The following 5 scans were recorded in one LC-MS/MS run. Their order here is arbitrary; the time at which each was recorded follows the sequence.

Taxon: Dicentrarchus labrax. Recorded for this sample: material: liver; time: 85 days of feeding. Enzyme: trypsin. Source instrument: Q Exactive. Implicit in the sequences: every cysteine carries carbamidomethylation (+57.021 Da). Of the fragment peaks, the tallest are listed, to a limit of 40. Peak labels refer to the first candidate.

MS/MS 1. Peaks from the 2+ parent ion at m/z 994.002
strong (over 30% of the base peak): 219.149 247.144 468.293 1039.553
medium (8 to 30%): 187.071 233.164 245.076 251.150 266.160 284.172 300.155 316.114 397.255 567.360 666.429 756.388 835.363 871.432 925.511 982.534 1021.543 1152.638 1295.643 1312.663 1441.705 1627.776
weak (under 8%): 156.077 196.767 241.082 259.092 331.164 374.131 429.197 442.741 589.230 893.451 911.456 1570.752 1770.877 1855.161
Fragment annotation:
* 284.17 = y(2) +HK
* 397.26 = y(3) +L
* 468.29 = y(4) +A
* 567.36 = y(5) +V
* 666.43 = y(6) +V
* 925.51 = y(9) +GSD
* 982.53 = y(10) +G
* 1039.55 = y(11) +G
* 1152.64 = y(12) +I
* 1312.66 = y(13) +C
* 1441.71 = y(14) +E
* 1570.75 = y(15) +E
* 1627.78 = y(16) +G
* 247.14 = b(2) +VF
* 835.36 = b(7)
* 266.16 = y(2)-18
* 1021.54 = y(11)-18
* 1295.64 = y(13)-17
* 219.15 = a(2)
* 187.07 = int. GE
* 241.08 = int. EE-18
* 251.15 = int. LH
* 259.09 = int. EE
* 300.16 = int. IGE
* 316.11 = int. GEE
* 429.20 = int. IGEE
Match: VFIGEECIGGGSDVVALHK
How sure: very strong
Next best: none close
Recorded at 83.8 min

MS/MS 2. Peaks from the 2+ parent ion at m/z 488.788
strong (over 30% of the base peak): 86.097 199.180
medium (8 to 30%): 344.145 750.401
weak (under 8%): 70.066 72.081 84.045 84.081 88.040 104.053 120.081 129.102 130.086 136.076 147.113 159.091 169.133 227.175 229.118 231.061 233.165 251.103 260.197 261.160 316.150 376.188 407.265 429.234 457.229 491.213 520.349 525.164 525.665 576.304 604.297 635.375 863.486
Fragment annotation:
* 147.11 = y(1) +K
* 260.20 = y(2) +L
* 407.27 = y(3) +F
* 520.35 = y(4) +L
* 635.38 = y(5) +D
* 750.40 = y(6) +D
* 863.49 = y(7) +L
* 227.18 = b(2) +LL
* 457.23 = b(4) +DD
* 129.10 = y(1)-18
* 130.09 = y(1)-17
* 199.18 = a(2)
* 429.23 = a(4)
* 229.12 = int. LD
* 231.06 = int. DD
* 233.17 = int. LF-28
* 261.16 = int. LF
* 344.15 = int. LDD
* 376.19 = int. DLF
* 491.21 = int. DDLF
* 84.08 = immonium K-17
* 86.10 = immonium L/I
* 88.04 = immonium D
* 120.08 = immonium F
Match: LLDDLFLK
How sure: very strong
Next best: none close
Recorded at 117.3 min

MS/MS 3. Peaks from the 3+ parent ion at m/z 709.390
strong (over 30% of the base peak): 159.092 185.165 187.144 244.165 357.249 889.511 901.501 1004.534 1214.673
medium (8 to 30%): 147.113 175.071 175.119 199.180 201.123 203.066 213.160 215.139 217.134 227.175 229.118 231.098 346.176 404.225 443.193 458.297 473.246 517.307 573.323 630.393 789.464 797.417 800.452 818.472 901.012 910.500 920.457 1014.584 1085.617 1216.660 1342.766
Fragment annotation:
* 147.11 = y(1) +K
* 357.25 = y(3) +PL
* 458.30 = y(4) +T
* 573.32 = y(5) +D
* 800.45 = y(7) +NI
* 901.50 = y(8) +T
* 1014.58 = y(9) +L
* 1085.62 = y(10) +A
* 1216.66 = y(11) +M
* 227.18 = b(2) +IL
* 797.42 = b(7)
* 910.50 = b(8) +L
* 199.18 = a(2)
Match: ILQEAQNLMALTNIDTPLK
How sure: very strong
Next best: none close
Recorded at 137.2 min

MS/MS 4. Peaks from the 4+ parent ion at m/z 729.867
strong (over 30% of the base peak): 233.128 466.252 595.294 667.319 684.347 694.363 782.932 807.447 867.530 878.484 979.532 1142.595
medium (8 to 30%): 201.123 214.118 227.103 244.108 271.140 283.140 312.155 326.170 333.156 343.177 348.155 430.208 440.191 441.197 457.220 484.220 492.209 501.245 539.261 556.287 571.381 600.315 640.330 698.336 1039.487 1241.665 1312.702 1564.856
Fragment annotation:
* 466.25 = y(4)
* 595.29 = y(5) +E
* 694.36 = y(6) +V
* 807.45 = y(7) +I
* 878.48 = y(8) +A
* 979.53 = y(9) +T
* 1142.60 = y(10) +Y
* 1241.67 = y(11) +V
* 1312.70 = y(12) +A
* 244.11 = b(2) +WG
* 343.18 = b(3) +V
* 457.22 = b(4) +N
* 556.29 = b(5) +V
* 684.35 = b(6) +Q
* 440.19 = b(4)-17
* 539.26 = b(5)-17
* 667.32 = b(6)-17
* 214.12 = int. VN
* 227.10 = int. EP
* 271.14 = int. GVN
* 283.14 = int. PAN
* 326.17 = int. VEP
* 333.16 = int. ANF
* 348.16 = int. PYS
* 430.21 = int. PANF
* 492.21 = int. PYSGS
* 501.25 = int. PANFA
* 600.32 = int. PANFAV
Match: WGVNVQPYSGSPANFAVYTAIVEPHGR
How sure: very strong
Next best: none close
Recorded at 127.1 min

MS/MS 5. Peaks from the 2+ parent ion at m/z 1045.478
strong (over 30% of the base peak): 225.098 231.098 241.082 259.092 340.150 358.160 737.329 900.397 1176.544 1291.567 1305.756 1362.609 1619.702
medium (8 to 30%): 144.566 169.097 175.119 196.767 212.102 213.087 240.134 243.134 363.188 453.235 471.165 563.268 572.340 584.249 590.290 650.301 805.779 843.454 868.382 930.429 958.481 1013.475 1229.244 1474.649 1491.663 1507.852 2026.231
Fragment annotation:
* 363.19 = y(3) +SEK
* 563.27 = y(5) +AE
* 650.30 = y(6) +S
* 737.33 = y(7) +S
* 900.40 = y(8) +Y
* 1013.48 = y(9) +L
* 1176.54 = y(10) +Y
* 1291.57 = y(11) +D
* 1362.61 = y(12) +A
* 1619.70 = y(14) +EQ
* 259.09 = b(2) +EE
* 358.16 = b(3) +V
* 241.08 = b(2)-18
* 340.15 = b(3)-18
* 453.24 = b(4)-18
* 231.10 = a(2)
* 243.13 = int. LE
Match: EEVLEQADYLYSSAESEK
How sure: very strong
Next best: none close
Recorded at 103.4 min